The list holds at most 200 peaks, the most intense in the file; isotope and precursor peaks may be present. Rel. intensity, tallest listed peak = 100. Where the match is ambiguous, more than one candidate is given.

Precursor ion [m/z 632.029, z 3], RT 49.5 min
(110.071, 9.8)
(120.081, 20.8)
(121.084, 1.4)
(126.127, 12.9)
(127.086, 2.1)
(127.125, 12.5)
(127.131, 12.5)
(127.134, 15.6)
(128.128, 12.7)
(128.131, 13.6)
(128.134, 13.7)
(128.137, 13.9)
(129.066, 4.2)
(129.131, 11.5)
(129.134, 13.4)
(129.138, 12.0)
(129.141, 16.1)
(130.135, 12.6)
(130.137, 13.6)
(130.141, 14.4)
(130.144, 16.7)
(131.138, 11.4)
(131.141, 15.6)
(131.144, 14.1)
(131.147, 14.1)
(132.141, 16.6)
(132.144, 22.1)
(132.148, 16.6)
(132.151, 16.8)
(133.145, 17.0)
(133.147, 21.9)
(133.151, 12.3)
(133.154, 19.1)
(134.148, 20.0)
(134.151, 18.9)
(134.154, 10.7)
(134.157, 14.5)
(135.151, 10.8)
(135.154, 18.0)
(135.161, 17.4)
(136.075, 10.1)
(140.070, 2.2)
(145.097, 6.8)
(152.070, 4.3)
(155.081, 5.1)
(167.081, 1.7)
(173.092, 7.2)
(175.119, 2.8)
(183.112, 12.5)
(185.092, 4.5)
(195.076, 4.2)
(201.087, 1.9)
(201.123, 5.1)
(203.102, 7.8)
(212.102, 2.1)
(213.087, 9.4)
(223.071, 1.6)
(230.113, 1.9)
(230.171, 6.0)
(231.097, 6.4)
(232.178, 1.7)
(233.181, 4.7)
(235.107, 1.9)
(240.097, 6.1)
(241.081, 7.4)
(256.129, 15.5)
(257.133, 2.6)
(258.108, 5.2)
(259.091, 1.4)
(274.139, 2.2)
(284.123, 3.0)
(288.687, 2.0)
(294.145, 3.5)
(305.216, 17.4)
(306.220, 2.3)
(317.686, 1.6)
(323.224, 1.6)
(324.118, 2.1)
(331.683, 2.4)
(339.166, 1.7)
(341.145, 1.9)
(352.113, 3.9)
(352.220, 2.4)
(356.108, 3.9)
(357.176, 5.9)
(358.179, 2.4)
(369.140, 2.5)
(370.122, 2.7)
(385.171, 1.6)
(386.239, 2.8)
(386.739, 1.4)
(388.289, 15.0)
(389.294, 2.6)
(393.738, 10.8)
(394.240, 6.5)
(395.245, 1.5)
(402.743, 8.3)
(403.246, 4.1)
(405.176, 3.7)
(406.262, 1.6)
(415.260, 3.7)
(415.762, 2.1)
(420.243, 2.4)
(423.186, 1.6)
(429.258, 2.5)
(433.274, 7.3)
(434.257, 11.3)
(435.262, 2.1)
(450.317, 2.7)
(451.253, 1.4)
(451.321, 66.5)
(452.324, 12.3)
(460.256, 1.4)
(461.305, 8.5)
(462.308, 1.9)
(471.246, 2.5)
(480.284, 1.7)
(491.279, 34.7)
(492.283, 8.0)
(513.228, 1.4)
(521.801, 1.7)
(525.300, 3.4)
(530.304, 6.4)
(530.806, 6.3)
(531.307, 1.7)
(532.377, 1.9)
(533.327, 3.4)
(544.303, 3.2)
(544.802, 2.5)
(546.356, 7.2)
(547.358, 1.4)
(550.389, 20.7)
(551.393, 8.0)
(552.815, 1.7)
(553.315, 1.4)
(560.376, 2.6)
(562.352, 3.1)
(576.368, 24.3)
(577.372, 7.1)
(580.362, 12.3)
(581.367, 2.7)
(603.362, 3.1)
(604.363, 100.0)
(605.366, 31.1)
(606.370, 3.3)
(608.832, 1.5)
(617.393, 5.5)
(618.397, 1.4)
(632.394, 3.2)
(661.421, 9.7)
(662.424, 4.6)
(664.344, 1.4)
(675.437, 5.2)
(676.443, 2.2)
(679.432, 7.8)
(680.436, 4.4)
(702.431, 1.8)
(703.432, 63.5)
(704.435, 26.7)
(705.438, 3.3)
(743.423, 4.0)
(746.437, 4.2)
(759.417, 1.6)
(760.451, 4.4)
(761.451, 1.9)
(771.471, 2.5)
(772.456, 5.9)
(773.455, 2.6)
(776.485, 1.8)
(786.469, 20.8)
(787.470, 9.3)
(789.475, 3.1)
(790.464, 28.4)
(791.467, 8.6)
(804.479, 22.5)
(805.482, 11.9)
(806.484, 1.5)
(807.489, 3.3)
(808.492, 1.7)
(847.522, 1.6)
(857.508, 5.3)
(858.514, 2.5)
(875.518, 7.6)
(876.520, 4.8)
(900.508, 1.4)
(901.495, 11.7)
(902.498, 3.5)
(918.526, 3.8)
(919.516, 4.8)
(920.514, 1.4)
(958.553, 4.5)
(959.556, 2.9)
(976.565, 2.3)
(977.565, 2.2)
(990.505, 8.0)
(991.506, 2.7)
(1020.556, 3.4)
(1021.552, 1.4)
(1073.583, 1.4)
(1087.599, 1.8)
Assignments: no ion series assigned
Top hit: unknown
Precursor neutral mass: 1893.065 Da

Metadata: The sample comes from Homo sapiens. Experimental condition: material: cells. Digested with trypsin. Fragmentation = HCD.